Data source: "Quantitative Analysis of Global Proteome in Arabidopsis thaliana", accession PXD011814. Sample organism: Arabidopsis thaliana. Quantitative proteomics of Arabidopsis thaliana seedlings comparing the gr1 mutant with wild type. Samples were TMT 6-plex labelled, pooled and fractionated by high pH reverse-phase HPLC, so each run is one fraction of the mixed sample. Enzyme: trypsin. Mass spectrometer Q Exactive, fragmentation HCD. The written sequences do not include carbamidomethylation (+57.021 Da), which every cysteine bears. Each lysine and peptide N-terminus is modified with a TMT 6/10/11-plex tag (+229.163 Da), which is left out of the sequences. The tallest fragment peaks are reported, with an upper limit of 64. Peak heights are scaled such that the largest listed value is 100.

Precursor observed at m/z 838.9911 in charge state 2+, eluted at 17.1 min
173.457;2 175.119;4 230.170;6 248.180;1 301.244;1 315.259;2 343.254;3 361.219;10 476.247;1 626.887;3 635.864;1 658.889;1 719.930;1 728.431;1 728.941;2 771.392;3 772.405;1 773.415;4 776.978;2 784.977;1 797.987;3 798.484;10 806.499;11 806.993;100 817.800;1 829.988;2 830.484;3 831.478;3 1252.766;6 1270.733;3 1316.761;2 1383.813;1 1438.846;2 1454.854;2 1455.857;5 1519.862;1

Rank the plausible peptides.
LGM[Oxidation]KPVTDVSR
Confidence: 0.99

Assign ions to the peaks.
806.993 precursor-CH4SO 2+; 361.219 y3; 230.170 cleaved tag; 1252.766 b8-CH4SO; 773.415 y7; 175.119 y1; 830.484 precursor-NH3 2+; 1270.733 y10-CH4SO; 343.254 b1; 315.259 a1; 829.988 precursor-H2O 2+; 1316.761 b8; 476.247 y4; 658.889 b8 2+

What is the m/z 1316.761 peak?
m/z: 1316.761 | Ion: b8 | Description: the first 8 residues (LGMKPVTD), charge 1+

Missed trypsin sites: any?
Count: 0.

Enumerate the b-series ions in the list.
b1 and b8.